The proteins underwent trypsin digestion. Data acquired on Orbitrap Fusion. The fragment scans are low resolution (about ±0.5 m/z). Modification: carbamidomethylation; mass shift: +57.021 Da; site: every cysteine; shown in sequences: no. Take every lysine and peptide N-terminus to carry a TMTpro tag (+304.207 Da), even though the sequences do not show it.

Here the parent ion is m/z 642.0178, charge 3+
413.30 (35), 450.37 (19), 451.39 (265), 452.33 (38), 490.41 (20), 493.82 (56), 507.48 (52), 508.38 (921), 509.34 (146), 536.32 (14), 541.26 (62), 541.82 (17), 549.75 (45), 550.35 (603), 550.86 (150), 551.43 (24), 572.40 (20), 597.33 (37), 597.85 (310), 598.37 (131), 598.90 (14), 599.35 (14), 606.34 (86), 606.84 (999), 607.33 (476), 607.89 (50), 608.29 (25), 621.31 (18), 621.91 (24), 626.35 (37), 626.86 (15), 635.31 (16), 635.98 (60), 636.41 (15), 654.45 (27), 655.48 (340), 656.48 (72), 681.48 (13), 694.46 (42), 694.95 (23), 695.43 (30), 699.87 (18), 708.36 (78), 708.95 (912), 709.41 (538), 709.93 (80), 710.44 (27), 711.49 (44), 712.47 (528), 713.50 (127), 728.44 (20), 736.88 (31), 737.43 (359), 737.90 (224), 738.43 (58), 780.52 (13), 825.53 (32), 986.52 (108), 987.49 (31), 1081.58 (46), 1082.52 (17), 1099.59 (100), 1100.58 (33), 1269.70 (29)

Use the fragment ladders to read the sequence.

Converting the precursor at m/z 642.0178 (3+) to neutral mass gives 1923.032 Da.

Start at 19.018 (water plus a proton) and follow the y series from the C-terminus:
y1 451.39: +432.37 = K(+304.21)
y2 508.38: +56.99 = G
y3 655.48: +147.10 = F
y4 712.47: +56.99 = G
y5 825.53: +113.06 = L/I
From the last y ion to the intact peptide (MH+): 1098.51 = an open gap

b series, reading in from the N-terminus, initial value a proton (1.007):
b? 728.44: +727.43 = an open gap
b? 986.52: +258.08 = maybe E + E
b? 1099.59: +113.07 = L/I
b? 1269.70: +170.11 = a gap that fits A + V, or G + L/I (order open)
Subtract the last b ion from the whole peptide (MH+, less water): 636.33 = an open gap

These singly charged ions give only part of the sequence: {727.43}{258.08}LLGFGK. Mass does not tell L from I, so L stands for either.

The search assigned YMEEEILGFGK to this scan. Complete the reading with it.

727.43 = [TMTpro]-YME (calculated 727.354)
258.08 = EE (calculated 258.085)
Whole peptide: calculated 1923.031 Da, measured 1923.032.

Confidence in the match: confident
Ions assigned: y1 at 451.39, y2 at 508.38, y3 at 655.48, y4 at 712.47, y5 at 825.53, y5++ at 413.30, b3 at 728.44, b5 at 986.52, b5++ at 493.82, b6 at 1099.59, b6++ at 550.35, b7++ at 606.84, b8 at 1269.70, b9++ at 708.95, b10++ at 737.43, y2-H2O at 490.41, y4-H2O at 694.46, y9-H2O++ at 654.45, b6-H2O at 1081.58, b7-H2O++ at 597.85, b8-H2O++ at 626.35, y1 isotope at 452.33, y2 isotope at 509.34, y3 isotope at 656.48, y4 isotope at 713.50, b5 isotope at 987.49, b6-H2O isotope at 1082.52, b6 isotope at 1100.58